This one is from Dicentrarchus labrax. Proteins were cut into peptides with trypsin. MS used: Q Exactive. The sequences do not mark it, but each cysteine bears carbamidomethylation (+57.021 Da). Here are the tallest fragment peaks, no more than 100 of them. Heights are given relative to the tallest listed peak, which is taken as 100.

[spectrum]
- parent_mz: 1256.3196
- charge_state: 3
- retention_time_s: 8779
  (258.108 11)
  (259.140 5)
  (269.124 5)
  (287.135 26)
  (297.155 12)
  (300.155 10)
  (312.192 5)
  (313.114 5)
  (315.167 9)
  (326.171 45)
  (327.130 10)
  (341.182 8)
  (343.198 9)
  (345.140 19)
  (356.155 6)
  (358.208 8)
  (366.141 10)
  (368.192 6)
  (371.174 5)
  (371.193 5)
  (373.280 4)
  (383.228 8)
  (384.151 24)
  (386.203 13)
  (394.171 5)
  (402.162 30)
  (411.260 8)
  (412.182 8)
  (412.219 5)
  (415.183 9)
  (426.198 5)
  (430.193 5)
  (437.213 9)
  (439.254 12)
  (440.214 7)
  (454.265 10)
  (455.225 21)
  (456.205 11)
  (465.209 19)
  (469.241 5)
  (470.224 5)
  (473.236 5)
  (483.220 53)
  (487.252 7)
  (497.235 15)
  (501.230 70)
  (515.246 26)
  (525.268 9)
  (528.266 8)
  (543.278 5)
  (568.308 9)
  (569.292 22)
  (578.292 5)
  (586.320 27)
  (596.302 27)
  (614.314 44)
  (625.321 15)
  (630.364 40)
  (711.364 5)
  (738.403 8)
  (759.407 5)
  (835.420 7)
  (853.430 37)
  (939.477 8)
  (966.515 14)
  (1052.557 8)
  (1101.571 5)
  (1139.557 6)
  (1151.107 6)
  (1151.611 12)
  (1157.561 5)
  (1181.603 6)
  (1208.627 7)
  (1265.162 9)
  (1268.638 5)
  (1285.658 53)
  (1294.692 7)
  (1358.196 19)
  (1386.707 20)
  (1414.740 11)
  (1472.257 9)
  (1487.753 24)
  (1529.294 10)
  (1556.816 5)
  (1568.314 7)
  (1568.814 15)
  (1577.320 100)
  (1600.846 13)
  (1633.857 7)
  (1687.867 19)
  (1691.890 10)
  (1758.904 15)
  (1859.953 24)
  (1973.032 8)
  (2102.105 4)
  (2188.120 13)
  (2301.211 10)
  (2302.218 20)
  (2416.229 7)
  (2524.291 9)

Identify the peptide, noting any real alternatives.
#1 VGSAADIPLDIGELDISQLTASLTTPSGREEPCLLK | confident

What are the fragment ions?
258.11 → internal AAD
287.14 → internal GSAA
297.16 → b4-H2O+
300.16 → internal ADI
315.17 → b4+
326.17 → internal DIP
343.20 → internal QLT
345.14 → internal SAAD
358.21 → a5+
368.19 → b5-H2O+
371.17 → internal PCL
371.19 → internal AADI
373.28 → y3+
386.20 → b5+
415.18 → internal DIGE
439.25 → internal DIPL
473.24 → a6+
483.22 → b6-H2O+
501.23 → b6+
586.32 → a7+
596.30 → b7-H2O+
614.31 → b7+
625.32 → internal PLDIGE
630.36 → y5+
711.36 → b8+
759.41 → y6+
939.48 → b10+
1052.56 → b11+
1101.57 → y9+
1151.11 → y21++
1151.61 → y21++ isotope
1208.63 → y22++
1265.16 → y23++
1268.64 → y11-NH3+
1285.66 → y11+
1358.20 → y25++
1386.71 → y12+
1414.74 → y26++
1472.26 → y27++
1487.75 → y13+
1568.31 → y29-H2O++
1568.81 → y29-NH3++
1577.32 → y29++
1600.85 → y14+
1633.86 → y30++
1687.87 → y15+
1758.90 → y16+
1859.95 → y17+
1973.03 → y18+
2188.12 → y20+
2301.21 → y21+
2302.22 → y21+ isotope
2416.23 → y22+

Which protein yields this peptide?
Calponin-homology (CH) domain-containing protein (A0A8C4I1E0), residues 1856 to 1891; number of other genes with the same peptide: 9.

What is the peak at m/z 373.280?
The signal at m/z 373.280 corresponds to y3+, namely the last 3 residues (LLK), charge 1+.

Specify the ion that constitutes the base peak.
Ion: y29++. m/z: 1577.320. Corresponds to the last 29 residues (PLDIGELDISQLTASLTTPSGREEPCLLK), charge 2+.

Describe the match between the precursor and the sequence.
Calculated m/z 1256.3188 implies an error of +0.6 ppm.